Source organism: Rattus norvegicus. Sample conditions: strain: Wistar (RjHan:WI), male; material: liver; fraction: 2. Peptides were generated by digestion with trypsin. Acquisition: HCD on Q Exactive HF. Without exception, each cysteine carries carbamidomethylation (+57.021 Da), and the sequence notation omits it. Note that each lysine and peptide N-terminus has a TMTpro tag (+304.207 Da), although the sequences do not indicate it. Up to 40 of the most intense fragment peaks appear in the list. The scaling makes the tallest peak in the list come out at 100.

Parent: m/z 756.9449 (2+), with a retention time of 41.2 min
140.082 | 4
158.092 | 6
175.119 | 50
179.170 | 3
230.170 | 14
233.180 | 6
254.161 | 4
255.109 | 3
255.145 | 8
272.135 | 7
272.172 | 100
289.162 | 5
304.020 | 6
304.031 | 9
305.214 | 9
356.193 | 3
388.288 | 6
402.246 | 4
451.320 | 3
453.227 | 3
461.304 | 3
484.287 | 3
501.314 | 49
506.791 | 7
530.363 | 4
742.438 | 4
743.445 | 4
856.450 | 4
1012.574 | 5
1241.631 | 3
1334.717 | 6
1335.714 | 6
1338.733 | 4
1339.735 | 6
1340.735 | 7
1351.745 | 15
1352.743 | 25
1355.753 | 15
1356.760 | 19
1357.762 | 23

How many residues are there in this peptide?
Length: 7 residues.

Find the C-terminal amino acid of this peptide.
Arginine (R)

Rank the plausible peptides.
KCDVLNR [confident]

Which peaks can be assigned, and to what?
y1-NH3 = 158.092, y1 = 175.119, y2-NH3 = 272.135, y2 = 289.162, whole tag = 305.214, y3 = 402.246, y4-NH3 = 484.287, y4 = 501.314, b3 = 1012.574

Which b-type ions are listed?
b3.

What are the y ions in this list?
y1, y2, y3 and y4.